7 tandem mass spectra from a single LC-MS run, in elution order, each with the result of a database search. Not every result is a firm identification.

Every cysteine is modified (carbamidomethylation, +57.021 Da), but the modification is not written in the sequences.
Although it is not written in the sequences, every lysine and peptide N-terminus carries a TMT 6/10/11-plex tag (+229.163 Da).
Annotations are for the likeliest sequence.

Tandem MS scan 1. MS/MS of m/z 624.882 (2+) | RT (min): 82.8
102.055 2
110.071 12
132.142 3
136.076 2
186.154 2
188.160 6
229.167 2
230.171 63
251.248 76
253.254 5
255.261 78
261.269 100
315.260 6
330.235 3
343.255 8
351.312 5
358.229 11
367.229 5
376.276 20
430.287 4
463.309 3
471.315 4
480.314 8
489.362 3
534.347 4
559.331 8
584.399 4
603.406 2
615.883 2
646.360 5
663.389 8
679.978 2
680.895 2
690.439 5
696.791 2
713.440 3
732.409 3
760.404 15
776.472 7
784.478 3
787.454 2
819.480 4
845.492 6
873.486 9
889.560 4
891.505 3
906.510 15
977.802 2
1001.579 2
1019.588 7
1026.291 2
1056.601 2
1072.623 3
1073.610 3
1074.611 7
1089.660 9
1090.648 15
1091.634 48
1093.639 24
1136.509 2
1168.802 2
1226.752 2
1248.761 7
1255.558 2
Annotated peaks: imm(E) = 102.055 | tag ion = 230.171 | a(1)+ = 315.260 | b(1)+ = 343.255 | y(1)+ = 376.276 | b(2)+ = 430.287 | y(2)+ = 489.362 | b(3)+ = 559.331 | y(3)+ = 603.406 | p-H2O++ = 615.883 | b(4)+ = 646.360 | y(4)+ = 690.439 | a(5)+ = 732.409 | b(5)+ = 760.404 | y(5)+ = 819.480 | a(6)+ = 845.492 | b(6)+ = 873.486 | y(6)+ = 906.510 | p+ = 1248.761
What it could be:
1. LSESNIK [90%]

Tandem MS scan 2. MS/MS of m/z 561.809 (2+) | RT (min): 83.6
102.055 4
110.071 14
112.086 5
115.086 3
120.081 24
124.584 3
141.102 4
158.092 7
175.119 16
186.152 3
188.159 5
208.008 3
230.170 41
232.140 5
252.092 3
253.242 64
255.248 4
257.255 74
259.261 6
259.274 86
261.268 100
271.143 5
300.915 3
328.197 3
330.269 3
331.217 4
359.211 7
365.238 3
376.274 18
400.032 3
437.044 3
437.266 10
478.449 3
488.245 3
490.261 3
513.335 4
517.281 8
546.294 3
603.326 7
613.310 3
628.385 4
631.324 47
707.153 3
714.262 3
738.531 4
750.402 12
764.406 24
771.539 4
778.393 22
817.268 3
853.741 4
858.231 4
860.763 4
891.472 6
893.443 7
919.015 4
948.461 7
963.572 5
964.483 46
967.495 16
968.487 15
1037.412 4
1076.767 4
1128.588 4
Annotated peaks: imm(E) = 102.055 | imm(R-NH3) = 112.086 | imm(F) = 120.081 | y(1)-NH3+ = 158.092 | y(1)+ = 175.119 | tag ion = 230.170 | y(2)+ = 232.140 | y(3)-NH3+ = 328.197 | a(1)+ = 331.217 | b(1)+ = 359.211 | b(3)+ = 517.281 | a(4)+ = 603.326 | b(4)-H2O+ = 613.310 | b(4)+ = 631.324 | a(5)+ = 750.402 | y(7)+ = 764.406 | b(5)+ = 778.393 | b(6)+ = 891.472
What it could be:
1. EASNFLGR [85%]

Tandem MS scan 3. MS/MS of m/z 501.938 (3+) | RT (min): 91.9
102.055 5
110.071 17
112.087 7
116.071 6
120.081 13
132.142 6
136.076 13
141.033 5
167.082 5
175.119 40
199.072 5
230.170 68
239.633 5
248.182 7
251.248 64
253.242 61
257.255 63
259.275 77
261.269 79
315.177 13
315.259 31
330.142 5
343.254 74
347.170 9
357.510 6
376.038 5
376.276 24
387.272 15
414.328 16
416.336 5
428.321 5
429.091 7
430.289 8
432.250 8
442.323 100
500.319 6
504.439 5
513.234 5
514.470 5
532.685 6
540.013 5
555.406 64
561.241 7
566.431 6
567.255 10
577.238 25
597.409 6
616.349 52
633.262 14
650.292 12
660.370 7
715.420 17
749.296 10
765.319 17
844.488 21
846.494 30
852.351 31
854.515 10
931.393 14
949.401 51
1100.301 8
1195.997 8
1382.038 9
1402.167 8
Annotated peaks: nothing assigned
What it could be: unassigned

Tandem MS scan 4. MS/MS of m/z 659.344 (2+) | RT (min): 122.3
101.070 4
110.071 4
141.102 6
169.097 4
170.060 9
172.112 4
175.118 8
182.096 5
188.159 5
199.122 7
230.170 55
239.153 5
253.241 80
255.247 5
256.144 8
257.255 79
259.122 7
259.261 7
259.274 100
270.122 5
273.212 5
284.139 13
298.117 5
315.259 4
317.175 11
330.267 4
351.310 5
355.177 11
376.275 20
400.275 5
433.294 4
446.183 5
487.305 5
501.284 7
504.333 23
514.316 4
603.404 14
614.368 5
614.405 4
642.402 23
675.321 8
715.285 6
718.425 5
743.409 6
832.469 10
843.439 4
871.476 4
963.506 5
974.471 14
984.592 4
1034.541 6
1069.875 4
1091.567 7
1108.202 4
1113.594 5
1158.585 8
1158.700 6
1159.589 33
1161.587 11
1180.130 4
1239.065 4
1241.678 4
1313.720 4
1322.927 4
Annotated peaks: nothing assigned
What it could be: unidentified

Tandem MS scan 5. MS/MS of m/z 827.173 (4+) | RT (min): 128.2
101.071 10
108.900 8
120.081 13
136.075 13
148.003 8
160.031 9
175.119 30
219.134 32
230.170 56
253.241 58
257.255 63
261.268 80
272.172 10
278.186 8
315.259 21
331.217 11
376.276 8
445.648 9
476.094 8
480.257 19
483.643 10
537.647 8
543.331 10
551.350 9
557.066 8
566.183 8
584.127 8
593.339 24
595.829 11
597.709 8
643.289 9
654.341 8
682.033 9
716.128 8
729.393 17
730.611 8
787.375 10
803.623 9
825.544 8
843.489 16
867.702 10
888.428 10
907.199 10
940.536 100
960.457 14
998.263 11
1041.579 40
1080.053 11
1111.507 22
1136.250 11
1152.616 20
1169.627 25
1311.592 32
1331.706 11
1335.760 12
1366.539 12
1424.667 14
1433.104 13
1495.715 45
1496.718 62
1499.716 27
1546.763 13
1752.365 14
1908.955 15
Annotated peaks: imm(Q) = 101.071 | imm(Y) = 136.075 | y(1)+ = 175.119 | tag ion = 230.170 | b(1)+ = 331.217 | y(4)+ = 480.257 | y(5)+ = 593.339 | b(6)++ = 595.829 | y(7)+ = 843.489 | y(8)+ = 940.536 | y(9)+ = 1041.579 | y(10)-NH3+ = 1152.616 | y(10)+ = 1169.627
What it could be:
1. TMKDQQIDDTDCNLQTPLHLAAYR [90%]

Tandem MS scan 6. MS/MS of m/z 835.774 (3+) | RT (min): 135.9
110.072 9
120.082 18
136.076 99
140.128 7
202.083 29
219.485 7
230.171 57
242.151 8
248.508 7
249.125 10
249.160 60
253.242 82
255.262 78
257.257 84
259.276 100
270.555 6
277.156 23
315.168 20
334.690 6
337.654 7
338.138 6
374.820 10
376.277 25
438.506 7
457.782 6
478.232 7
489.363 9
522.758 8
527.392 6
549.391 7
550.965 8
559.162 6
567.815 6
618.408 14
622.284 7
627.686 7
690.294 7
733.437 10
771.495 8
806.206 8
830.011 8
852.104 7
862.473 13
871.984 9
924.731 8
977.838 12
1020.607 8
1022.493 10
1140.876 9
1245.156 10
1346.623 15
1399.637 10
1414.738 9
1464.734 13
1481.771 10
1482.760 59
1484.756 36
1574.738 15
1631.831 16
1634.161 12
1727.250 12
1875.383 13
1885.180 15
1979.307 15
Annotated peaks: nothing assigned
What it could be: unassigned

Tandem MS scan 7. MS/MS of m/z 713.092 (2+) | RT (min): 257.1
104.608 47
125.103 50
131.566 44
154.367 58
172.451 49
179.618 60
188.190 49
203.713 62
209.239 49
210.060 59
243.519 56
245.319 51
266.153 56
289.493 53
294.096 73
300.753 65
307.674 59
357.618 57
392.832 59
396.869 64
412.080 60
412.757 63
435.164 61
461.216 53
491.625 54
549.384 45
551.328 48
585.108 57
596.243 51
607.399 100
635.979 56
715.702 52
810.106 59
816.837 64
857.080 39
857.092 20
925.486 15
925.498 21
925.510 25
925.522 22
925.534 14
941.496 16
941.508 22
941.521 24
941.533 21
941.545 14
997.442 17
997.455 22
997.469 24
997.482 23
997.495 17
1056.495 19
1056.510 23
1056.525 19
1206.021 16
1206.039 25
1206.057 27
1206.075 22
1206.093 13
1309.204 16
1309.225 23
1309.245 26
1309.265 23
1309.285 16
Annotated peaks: nothing assigned
What it could be: unassigned

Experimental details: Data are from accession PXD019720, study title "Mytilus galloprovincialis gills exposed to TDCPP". The sample is from Mytilus galloprovincialis. Sample details: run type: fraction series; material: gills; mixed conditions: control, solvent control (acetone) and TDCPP 10 µg/L at 7 and 28 days; extract: high pH reversed-phase peptide fraction; fraction: fraction 4. Digest: trypsin. The experiment used LTQ Orbitrap Elite as its mass spectrometer.